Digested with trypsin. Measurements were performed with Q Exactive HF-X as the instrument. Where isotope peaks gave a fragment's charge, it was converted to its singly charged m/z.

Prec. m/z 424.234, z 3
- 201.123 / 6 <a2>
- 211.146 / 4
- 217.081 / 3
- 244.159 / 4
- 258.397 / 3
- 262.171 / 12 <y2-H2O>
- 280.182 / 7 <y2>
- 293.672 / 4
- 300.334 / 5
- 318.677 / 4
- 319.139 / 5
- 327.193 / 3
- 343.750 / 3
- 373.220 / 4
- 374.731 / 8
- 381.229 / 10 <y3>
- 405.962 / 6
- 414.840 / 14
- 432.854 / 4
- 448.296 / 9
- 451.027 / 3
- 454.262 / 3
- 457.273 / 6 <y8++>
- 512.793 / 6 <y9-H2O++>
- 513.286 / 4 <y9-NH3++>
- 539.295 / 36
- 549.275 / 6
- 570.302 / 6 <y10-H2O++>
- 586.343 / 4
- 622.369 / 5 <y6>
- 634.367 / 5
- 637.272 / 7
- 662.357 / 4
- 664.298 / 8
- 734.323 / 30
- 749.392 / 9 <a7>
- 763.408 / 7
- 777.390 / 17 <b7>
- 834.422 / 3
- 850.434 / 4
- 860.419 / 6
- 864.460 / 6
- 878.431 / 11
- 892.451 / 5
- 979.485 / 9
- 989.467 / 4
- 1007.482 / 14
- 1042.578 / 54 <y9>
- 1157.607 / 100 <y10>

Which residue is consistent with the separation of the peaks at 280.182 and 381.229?
Gap of 101.047 observed, consistent with residue mass 101.048 for threonine (T).

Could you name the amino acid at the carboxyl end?
Lysine (K)

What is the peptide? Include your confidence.
LDER[Label:13C(6)]EAGITEK[Label:2H(4)], 0.99

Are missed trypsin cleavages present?
It has none.

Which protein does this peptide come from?
Triosephosphate isomerase (TPI1, P60174), residues 132 to 142.